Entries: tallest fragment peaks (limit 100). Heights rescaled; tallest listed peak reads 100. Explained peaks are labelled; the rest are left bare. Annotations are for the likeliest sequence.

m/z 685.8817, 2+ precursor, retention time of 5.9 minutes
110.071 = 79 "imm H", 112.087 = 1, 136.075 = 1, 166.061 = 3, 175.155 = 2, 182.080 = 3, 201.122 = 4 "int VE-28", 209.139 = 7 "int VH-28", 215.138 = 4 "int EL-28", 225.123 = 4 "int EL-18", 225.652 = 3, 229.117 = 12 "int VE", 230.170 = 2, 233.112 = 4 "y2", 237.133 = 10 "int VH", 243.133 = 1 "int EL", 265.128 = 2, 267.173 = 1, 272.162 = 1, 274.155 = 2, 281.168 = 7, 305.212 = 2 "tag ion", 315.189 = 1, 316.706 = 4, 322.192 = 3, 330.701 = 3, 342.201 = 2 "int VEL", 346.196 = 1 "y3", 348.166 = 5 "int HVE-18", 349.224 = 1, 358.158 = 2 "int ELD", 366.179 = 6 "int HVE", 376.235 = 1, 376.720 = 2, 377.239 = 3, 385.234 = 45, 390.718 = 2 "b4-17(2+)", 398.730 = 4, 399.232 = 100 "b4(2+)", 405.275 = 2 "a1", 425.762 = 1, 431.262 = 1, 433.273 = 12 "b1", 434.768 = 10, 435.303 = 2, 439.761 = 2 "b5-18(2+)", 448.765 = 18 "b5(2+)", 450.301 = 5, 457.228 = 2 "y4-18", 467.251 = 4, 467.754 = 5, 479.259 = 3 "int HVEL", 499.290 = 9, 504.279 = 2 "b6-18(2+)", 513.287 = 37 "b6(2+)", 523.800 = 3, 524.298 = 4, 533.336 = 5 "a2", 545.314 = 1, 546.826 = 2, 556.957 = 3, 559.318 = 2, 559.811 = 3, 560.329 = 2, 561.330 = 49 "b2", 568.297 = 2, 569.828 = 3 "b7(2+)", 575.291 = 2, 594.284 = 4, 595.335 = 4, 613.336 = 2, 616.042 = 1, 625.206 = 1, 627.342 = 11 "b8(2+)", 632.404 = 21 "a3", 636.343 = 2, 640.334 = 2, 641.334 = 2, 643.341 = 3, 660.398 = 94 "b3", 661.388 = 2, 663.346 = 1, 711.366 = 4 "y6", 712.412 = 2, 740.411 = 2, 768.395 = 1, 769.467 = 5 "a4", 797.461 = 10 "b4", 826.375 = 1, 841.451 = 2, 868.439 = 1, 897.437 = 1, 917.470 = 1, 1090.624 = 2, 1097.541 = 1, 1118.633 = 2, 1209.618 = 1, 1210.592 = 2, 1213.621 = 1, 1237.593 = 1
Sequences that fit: {"(+304.21)-QQVHVELDV": "99%"}
Modifications: a TMTpro tag on the N-terminus | Chemical formula: C54[13C]7H100N14[15N]2O19 | Mass error: -2.7 ppm | Matched intensity: 72% | Backbone bonds with an ion: 8 of 8 | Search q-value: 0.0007 | Measured neutral mass: 1369.749 Da | Specificity: one end was not made by the enzyme | Residues whose order the peaks leave open: none

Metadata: Organism: Homo sapiens. Conditions of this sample: run type: fraction series; material: spinal cord tissue; extract: high-pH reversed-phase peptide fraction; fraction: 49. enzyme=trypsin. Instrument = Orbitrap Astral; fragmentation = HCD.